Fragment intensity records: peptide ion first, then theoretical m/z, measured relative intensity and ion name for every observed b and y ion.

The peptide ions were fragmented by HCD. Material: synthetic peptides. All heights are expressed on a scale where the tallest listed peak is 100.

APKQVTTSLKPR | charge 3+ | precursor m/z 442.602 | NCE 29
169.097	27	b2
175.119	9	y1
257.179	7	y4 2+
272.172	49	y2
297.192	7	b3
300.695	22	y5 2+
313.187	2	b6 2+
351.219	22	y6 2+
400.267	44	y3
401.743	18	y7 2+
425.251	11	b4
451.277	27	y8 2+
513.351	38	y4
515.306	64	y9 2+
524.319	13	b5
579.354	100	y10 2+
600.383	62	y5
625.367	9	b6
627.880	38	y11 2+
701.430	49	y6
726.414	2	b7
802.478	36	y7
813.446	7	b8
901.547	16	y8
1029.605	13	y9

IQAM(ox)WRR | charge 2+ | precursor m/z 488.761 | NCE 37
175.119	100	y1
242.150	73	b2
313.187	22	b3
331.220	7	y2
432.219	9	y6 2+
517.299	9	y3
735.372	7	y5

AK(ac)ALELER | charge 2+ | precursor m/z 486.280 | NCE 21
175.119	3	y1
242.150	57	b2
304.162	3	y2
313.187	26	b3
417.246	7	y3
426.271	5	b4
450.761	16	y7 2+
546.288	13	y4
555.314	3	b5
659.372	33	y5
668.398	1	b6
730.409	100	y6
797.440	1	b7